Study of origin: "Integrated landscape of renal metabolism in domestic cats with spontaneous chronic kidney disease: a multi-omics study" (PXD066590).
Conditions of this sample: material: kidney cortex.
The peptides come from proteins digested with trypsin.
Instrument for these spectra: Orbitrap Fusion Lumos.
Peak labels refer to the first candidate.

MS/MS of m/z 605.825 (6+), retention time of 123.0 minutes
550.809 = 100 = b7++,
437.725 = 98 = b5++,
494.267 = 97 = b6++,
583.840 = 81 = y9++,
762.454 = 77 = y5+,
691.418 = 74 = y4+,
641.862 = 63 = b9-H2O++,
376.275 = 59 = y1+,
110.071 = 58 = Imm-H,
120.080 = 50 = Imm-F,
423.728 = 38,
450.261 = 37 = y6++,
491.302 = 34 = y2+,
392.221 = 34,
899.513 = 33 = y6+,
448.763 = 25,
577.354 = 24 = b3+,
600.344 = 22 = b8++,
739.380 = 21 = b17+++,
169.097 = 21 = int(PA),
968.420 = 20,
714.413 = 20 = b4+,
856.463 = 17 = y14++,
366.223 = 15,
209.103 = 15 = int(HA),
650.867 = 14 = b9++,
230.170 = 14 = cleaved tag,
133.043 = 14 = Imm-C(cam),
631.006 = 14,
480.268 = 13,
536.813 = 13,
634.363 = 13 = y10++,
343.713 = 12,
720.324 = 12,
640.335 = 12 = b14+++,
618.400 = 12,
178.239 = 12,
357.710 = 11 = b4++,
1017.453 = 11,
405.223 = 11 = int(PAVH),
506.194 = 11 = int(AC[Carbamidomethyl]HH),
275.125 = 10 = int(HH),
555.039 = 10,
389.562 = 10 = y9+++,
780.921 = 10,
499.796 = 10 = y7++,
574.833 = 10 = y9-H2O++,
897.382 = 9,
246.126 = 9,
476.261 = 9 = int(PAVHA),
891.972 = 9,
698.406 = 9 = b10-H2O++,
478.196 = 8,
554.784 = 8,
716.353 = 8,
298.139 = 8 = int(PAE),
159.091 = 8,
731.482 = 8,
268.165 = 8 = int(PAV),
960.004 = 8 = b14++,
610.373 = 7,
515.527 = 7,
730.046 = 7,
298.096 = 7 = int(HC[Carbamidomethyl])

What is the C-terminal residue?
Lysine, i.e. K.

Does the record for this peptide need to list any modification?
Yep: a TMT 6/10/11-plex tag on the N-terminus, carbamidomethylation on C5, carbamidomethylation on C12 and a TMT 6/10/11-plex tag on K28.

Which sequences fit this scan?
[TMT6plex]-FLSHC[Carbamidomethyl]LLVTLAC[Carbamidomethyl]HHPAEFTPAVHASLDK[TMT6plex], 99%

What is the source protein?
Hemoglobin subunit alpha (HBA, P07405), residues 100 to 127; number of other genes with the same peptide: 2.